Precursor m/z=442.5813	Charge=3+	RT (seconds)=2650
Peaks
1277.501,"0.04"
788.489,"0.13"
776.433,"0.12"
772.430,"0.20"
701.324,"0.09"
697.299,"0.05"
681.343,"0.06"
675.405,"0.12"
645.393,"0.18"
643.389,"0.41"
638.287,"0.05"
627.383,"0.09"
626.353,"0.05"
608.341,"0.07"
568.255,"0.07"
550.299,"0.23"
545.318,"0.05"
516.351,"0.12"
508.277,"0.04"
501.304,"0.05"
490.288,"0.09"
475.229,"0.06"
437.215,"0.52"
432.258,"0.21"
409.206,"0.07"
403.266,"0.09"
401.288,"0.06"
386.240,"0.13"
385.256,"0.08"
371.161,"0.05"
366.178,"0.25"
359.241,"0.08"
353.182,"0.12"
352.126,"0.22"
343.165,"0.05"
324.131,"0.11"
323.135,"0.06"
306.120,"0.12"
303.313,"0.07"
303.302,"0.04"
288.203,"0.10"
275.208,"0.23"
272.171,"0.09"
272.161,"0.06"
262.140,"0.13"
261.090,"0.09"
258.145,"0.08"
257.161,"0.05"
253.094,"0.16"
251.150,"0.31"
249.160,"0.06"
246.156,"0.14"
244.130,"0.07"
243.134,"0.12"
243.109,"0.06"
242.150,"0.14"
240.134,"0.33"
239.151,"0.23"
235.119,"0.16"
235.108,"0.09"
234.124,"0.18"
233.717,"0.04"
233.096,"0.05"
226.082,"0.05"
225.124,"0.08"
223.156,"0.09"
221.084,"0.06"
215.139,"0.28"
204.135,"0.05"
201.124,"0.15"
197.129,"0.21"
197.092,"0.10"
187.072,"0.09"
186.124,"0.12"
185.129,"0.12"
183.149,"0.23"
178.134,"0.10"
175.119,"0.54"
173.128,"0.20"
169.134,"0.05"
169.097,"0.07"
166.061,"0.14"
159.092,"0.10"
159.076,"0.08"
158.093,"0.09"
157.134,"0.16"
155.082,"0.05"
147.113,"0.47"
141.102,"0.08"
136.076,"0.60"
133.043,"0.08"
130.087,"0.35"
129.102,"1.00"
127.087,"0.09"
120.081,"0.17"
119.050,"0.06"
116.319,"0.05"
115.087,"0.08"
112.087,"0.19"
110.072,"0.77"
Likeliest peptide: LHDALMELQKK
Match confidence: confident, 99%
Chemical formula: C58H100N16O17S
Matched intensity: 35%
Bonds covered: 9 of 10
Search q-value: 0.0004
Taxon: Mus musculus
Precursor neutral mass: 1324.722 Da
Identified fragments: imm H = 110.072; y1-H2O+ = 129.102; y1-NH3+ = 130.087; y1+ = 147.113; a2+ = 223.156; b2+ = 251.150; y2+ = 275.208; internal HDA = 324.131; b3+ = 366.178; y3-H2O+ = 385.256; y3-NH3+ = 386.240; y3+ = 403.266; b4+ = 437.215; y4+ = 516.351; b5+ = 550.299; y5-H2O+ = 627.383; y5+ = 645.393; b6+ = 681.343; y6+ = 776.433

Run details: This one is from Mus musculus. Recorded for this sample: strain: C57BL/6J; material: isolated lung alveolar type 2 cells; genotype: wild type (WT/CreERT). Proteins were subjected to digestion with trypsin. Acquired on Q Exactive HF with HCD.